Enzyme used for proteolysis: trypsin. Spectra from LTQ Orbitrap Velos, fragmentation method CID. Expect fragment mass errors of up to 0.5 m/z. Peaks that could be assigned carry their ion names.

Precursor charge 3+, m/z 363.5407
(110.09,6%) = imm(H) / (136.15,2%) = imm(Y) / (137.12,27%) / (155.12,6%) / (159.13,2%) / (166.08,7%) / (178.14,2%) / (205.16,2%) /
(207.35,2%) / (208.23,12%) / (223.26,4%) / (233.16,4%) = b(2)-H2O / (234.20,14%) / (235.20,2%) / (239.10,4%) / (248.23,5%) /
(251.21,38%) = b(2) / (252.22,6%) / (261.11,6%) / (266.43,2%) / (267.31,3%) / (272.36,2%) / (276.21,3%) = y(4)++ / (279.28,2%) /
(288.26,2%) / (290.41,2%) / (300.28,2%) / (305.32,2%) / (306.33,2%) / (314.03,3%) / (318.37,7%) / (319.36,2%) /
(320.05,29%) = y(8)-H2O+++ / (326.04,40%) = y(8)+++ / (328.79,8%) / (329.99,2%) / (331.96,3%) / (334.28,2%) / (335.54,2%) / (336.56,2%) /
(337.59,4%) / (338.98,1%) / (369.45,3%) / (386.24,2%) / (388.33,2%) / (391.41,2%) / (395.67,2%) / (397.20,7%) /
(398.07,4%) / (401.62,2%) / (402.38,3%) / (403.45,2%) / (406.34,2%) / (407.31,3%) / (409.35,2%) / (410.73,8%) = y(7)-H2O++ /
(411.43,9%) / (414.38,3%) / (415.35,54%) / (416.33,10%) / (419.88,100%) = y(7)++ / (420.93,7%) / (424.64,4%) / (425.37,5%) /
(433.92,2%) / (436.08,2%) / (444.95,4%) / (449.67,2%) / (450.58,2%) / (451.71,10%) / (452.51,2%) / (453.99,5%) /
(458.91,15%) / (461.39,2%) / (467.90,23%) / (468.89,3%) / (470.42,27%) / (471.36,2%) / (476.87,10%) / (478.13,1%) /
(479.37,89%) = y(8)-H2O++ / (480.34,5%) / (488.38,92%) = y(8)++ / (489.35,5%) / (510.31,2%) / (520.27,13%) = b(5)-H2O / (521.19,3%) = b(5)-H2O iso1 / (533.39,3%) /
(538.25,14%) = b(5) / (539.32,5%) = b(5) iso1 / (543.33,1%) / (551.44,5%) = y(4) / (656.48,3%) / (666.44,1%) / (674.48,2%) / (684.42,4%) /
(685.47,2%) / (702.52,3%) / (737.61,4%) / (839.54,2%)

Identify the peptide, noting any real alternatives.
IHTGEKLYK
Reliability: confident, 99%

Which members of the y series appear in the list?
y4, y7 and y8.